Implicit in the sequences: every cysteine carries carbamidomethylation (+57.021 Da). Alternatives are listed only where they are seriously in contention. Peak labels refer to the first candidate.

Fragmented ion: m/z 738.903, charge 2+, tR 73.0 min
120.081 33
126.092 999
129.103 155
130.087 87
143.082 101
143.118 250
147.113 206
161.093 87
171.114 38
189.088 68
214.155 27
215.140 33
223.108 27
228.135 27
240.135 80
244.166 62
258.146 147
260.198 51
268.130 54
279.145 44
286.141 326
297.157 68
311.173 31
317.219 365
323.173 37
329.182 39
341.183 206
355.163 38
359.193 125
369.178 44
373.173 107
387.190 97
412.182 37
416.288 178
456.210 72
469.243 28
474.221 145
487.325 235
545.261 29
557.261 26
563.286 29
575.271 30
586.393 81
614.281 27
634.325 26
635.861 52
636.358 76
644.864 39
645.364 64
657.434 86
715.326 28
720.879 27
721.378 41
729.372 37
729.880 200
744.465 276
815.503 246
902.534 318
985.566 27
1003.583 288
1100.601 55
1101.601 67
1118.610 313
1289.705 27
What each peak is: 129.103 (y1-H2O), 130.087 (y1-NH3), 143.118 (internal-AV-CO), 147.113 (y1), 161.093 (internal-TS-CO), 171.114 (internal-AV), 189.088 (internal-TS), 228.135 (internal-AVG), 240.135 (internal-SAV-H2O), 258.146 (internal-SAV), 260.198 (y2), 317.219 (y3), 329.182 (internal-ASAV), 341.183 (b3-H2O), 359.193 (b3), 416.288 (y4), 456.210 (b4-H2O), 474.221 (b4), 487.325 (y5), 557.261 (b5-H2O), 575.271 (b5), 586.393 (y6), 657.434 (y7), 715.326 (b7-H2O), 744.465 (y8), 815.503 (y9), 902.534 (y10), 985.566 (y11-H2O), 1003.583 (y11), 1100.601 (y12-H2O), 1101.601 (y12-H2O iso1), 1118.610 (y12)
Likeliest peptide: [+42.0106]-TSKDTSASAVAVGLK (leaning); alternatively TSK[+42.0106]DTSASAVAVGLK (doubtful)
Too few site-determining ions to place the modification firmly.
Measured neutral mass: 1475.791 Da

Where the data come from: The sample comes from Homo sapiens. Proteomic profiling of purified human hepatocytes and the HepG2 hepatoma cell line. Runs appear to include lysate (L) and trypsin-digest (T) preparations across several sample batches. Experimental condition: method: Q Exactive, LC-MS/MS. The protein sample was treated with trypsin for digestion. These are HCD spectra.